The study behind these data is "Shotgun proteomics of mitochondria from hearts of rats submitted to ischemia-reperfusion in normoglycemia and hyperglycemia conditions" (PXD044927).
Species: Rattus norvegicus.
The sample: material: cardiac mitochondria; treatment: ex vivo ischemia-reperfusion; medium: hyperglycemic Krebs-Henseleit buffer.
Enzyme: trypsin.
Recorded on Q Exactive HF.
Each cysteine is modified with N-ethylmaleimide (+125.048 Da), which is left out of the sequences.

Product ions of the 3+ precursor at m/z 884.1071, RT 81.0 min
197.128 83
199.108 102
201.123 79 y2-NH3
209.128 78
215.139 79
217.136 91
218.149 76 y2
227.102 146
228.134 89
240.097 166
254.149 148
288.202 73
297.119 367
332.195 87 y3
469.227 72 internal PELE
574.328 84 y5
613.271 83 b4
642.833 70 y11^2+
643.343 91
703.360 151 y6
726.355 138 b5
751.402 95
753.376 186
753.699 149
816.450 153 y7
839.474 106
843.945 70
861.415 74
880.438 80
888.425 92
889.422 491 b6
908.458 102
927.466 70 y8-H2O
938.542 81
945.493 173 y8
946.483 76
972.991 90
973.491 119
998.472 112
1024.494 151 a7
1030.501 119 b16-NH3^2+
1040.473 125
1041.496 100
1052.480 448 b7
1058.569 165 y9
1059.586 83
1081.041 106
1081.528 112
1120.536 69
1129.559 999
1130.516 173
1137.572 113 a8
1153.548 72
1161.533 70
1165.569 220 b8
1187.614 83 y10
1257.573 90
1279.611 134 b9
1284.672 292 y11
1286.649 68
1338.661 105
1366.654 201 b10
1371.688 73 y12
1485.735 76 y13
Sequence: RLCDLYYINSPELELEELNAK
Confidence in the match: 99%
Mods: only the fixed ones
Chemical formula: C118H184N28O39S
Theoretical neutral mass: 2649.2996 Da
Error: -0.1 ppm
Explained intensity: 43%
Cleavages seen: 15 of 20
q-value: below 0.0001
Protein match: Protein-serine/threonine kinase (Pdk1, Q5FVT5)
Location: 236-256
Protein's organism: Rattus norvegicus
Measured neutral mass: 2649.299 Da
Stretches of unproven order: R1-D4, E17-L18, A20-K21